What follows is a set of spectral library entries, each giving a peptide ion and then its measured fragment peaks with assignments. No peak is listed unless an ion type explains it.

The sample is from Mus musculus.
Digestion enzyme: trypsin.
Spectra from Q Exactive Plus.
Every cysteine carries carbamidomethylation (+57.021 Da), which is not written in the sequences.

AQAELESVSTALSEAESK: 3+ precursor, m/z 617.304
129.102; 22 (y1-H2O)
147.113; 19 (y1)
183.076; 35 (b2-NH3)
200.103; 61 (b2)
201.087; 27 (int. AE)
215.138; 19 (int. EL-CO)
217.081; 15 (int. ES)
234.144; 52 (y2)
243.133; 16 (int. EL)
271.140; 17 (b3)
314.172; 17 (int. AEL)
434.224; 35 (y4)
563.265; 26 (y5)
642.310; 15 (b6)
650.298; 100 (y6)
711.332; 27 (b7-H2O)
729.340; 23 (b7)
763.381; 75 (y7)
834.420; 40 (y8)
935.468; 27 (y9)
1022.493; 45 (y10)
Posterior probability: 0.99

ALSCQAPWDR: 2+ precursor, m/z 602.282
84.045; 22 (imm. Q-NH3)
86.097; 100 (imm. L/I)
101.071; 28 (imm. Q)
157.133; 53 (a2)
175.119; 46 (y1)
185.128; 25 (b2)
573.277; 58 (y4)
644.312; 38 (y5)
772.374; 28 (y6)
932.404; 15 (y7)
1019.438; 35 (y8)
Posterior probability: 0.99

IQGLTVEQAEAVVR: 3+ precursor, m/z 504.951
158.092; 19 (y1-NH3)
175.119; 94 (y1)
187.144; 20 (int. LT-CO)
201.086; 19 (int. AE)
201.123; 22 (int. TV)
215.139; 19 (int. LT)
229.118; 16 (int. VE)
242.149; 25 (b2)
274.187; 23 (y2)
299.172; 25 (b3)
373.255; 29 (y3)
444.293; 86 (y4)
495.291; 19 (b5-H2O)
513.307; 19 (b5)
573.335; 92 (y5)
594.357; 17 (b6-H2O)
612.372; 18 (b6)
644.372; 100 (y6)
755.408; 24 (y7-NH3)
772.433; 41 (y7)
Posterior probability: 0.99